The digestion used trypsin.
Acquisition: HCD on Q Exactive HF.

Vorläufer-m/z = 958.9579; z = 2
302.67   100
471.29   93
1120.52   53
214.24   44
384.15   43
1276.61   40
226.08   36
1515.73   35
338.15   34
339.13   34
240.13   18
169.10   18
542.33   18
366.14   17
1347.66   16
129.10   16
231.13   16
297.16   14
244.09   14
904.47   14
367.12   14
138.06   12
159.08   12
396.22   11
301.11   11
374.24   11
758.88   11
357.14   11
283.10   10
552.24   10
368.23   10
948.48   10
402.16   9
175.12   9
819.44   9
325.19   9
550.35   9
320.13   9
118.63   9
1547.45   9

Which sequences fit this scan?
- ENGTPAAGVGDEGGYAPNLK, very strong, 99%

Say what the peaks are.
y4 471.29, y11 1120.52, b4-H2O 384.15, y13 1276.61, b2-H2O 226.08, y16 1515.73, internal-PAA 240.13, internal-PA 169.10, y5 542.33, y14 1347.66, y1-H2O 129.10, internal-PAAG 297.16, b2 244.09, internal-GT 159.08, internal-APNL 396.22, b3 301.11, y3 374.24, b3-H2O 283.10, b6-H2O 552.24, y9 948.48, b4 402.16, y8 819.44, internal-PNL 325.19

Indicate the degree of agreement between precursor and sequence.
Calculated m/z 958.9529 implies an error of +5.2 ppm.

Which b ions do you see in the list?
b2, b3 and b4.

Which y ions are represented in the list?
y3, y4, y5, y8, y9, y11, y13, y14 and y16.